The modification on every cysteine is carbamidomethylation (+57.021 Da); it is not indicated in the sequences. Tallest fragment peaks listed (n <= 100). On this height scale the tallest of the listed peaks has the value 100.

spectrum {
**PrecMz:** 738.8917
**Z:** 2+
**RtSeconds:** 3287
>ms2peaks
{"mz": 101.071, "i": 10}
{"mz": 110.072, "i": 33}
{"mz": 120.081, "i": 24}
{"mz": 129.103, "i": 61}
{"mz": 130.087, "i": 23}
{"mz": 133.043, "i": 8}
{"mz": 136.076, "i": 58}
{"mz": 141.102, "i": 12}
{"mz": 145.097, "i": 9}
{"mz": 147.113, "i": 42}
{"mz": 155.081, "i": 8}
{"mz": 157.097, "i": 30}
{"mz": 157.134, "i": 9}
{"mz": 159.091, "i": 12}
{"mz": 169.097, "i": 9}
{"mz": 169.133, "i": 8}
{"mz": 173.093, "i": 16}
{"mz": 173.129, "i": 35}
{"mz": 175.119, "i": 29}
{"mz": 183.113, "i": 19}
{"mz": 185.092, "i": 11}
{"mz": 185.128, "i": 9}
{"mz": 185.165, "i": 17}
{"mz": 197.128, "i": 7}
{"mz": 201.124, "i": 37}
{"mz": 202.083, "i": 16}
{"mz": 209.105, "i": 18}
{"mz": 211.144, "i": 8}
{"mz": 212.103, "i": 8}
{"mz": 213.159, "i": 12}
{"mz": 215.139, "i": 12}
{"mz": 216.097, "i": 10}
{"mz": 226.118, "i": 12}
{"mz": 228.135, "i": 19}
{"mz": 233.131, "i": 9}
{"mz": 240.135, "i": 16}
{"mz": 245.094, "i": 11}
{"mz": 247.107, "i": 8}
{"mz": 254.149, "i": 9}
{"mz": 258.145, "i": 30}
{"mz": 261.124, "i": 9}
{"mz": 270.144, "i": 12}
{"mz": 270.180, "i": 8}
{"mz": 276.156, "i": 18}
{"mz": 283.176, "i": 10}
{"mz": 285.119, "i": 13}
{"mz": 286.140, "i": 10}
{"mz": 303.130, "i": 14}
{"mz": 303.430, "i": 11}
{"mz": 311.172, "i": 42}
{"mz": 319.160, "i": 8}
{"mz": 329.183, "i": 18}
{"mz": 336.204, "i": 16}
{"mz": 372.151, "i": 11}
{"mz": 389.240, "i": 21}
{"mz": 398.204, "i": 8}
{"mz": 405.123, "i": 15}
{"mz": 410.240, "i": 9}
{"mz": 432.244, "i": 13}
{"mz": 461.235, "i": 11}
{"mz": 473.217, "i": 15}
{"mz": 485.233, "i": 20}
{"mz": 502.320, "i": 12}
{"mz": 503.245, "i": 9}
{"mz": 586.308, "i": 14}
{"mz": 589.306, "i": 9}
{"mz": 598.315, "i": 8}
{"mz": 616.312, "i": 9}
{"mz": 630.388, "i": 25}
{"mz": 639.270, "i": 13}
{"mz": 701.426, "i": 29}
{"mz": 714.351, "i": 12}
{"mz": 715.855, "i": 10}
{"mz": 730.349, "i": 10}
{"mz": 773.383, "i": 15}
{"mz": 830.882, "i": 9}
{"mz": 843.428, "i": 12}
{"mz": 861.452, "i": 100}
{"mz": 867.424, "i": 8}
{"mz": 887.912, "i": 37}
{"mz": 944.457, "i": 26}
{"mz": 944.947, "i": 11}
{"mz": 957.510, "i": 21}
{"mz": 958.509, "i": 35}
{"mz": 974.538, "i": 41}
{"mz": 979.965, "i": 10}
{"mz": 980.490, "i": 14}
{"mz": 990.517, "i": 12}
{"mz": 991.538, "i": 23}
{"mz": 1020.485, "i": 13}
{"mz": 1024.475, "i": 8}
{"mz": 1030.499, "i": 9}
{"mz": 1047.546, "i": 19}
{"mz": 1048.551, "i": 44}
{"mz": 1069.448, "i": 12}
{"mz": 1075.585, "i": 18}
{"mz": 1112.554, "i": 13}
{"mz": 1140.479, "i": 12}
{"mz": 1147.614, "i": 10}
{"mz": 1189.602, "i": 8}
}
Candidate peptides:
  LSSNTICAGALIEK [0.99]
Modified residues: only the fixed ones; Formula: C62H109N17O22S; Error: +2.3 ppm; Explained intensity: 40%; Cleavages seen: 10 of 13; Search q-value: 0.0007; Organism: Mus musculus; Measured neutral mass: 1475.769 Da; Order not shown by the fragments: L1-S2, S3-N4, G9-A10
Peak assignments:
  861.452 y8
  129.103 y1-H2O
  147.113 y1
  311.172 int. NTI-H2O
  974.538 y9
  201.124 b2
  173.129 a2
  258.145 y2-H2O
  701.426 y7
  630.388 y6
  130.087 y1-NH3
  389.240 y3
  957.510 y9-NH3
  485.233 b5-H2O
  183.113 b2-H2O
  1075.585 y10
  329.183 int. NTI
  276.156 y2
  303.130 int. SNT
  586.308 y11-H2O++
  285.119 int. SNT-H2O
  502.320 y4
  270.144 b3-H2O
  503.245 b5
  598.315 b6-H2O
  133.043 imm(C(cam))

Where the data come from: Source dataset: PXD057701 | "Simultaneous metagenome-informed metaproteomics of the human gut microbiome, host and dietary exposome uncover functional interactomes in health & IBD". The study covers Homo sapiens and Mus musculus. Proteins were digested with trypsin. Acquired with HCD fragmentation.